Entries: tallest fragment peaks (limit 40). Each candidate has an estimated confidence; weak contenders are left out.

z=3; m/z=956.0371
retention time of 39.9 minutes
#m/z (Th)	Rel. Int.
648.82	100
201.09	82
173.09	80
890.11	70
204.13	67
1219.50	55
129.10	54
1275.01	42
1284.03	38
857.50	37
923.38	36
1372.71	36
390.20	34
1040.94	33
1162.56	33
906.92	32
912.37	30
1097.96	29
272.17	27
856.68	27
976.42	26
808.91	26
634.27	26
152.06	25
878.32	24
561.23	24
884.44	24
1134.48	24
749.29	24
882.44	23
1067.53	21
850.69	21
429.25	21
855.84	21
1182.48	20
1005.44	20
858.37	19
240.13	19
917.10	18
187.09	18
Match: AEEGDADEKLFEES(+79.97)DDKEDEDADGK (90%)
PTMs: phosphorylation on S14
Molecular formula: C112H169N28O58P
Precursor error: +0.8 ppm
Matched intensity: 42%
Bonds covered: 7 of 24
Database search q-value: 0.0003
Protein: 17S U2 SnRNP complex component HTATSF1 (HTATSF1, O43719)
Taxon: Homo sapiens
Precursor neutral mass: 2865.089 Da
Peak annotations: 204.13 y2 | 390.20 y4 | 634.27 y6 | 749.29 y7 | 878.32 y8 | 561.23 y10^2 | 201.09 b2 | 129.10 y1-H2O | 187.09 y4-NH3^2 | 855.84 y15-H3PO4^2 | 912.37 y16-H3PO4^2 | 976.42 y17-H3PO4^2 | 1040.94 y18-H3PO4^2 | 173.09 a2 | 923.38 precursor-H3PO4^3

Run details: Source species: Homo sapiens. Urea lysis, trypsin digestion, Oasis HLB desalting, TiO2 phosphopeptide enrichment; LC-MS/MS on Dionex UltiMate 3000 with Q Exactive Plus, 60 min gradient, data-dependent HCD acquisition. Recorded for this sample: material: cancer cell line. Peptides were generated by digestion with trypsin. Instrument used: Q Exactive Plus.